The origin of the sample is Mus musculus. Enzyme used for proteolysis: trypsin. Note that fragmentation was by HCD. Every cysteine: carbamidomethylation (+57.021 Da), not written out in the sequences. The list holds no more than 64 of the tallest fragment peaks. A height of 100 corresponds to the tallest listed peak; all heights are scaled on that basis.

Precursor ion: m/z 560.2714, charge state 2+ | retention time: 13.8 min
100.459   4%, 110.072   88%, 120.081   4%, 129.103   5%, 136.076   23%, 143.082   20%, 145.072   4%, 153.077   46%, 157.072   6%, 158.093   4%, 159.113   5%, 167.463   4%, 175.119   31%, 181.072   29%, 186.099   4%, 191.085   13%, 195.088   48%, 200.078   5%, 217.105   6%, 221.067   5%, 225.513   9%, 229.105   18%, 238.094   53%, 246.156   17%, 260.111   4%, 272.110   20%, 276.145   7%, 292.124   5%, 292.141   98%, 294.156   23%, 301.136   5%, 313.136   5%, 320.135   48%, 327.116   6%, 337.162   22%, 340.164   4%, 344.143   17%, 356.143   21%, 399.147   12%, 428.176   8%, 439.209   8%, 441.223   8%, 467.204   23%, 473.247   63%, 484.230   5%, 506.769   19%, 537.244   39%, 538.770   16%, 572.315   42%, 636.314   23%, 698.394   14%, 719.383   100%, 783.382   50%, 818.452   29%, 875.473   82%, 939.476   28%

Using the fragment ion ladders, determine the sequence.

In neutral form, the 2+ precursor at m/z 560.2714 has a mass of 1118.528 Da.

From a start of water plus a proton (19.018), the y ions read from the C-terminal end:
y1 175.119: +156.101 = R
y 537.244: +362.125 = unidentified residues
y 636.314: +99.070 = V
y 783.382: +147.068 = F
y 939.476: +156.094 = possibly R, or G + V
The whole peptide (MH+) lies 180.06 above the last y ion, matching H with the terminal +43.01

In the b series, reading runs from the N-terminus and begins at a proton (1.007):
b1 181.072: +180.065 = H with the terminal +43.01
b2 238.094: +57.022 = G
b3 337.162: +99.068 = V
b4 484.230: +147.068 = F

From these steps alone: [Carbamyl]-HGVFV{362.125}R.

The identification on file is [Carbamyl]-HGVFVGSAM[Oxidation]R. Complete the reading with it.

The gap of 362.125 is GSAM[Oxidation], calculated 362.126.
The peptide's calculated mass is 1118.529 Da.

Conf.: 0.85
Assignments: 175.119 y1, 537.244 y5, 636.314 y6, 783.382 y7, 939.476 y9, 181.072 b1, 238.094 b2, 337.162 b3, 484.230 b4, 158.093 y1-NH3, 473.247 y5-CH4SO, 572.315 y6-CH4SO, 719.383 y7-CH4SO, 818.452 y8-CH4SO, 875.473 y9-CH4SO, 153.077 a1, 110.072 immonium H, 120.081 immonium F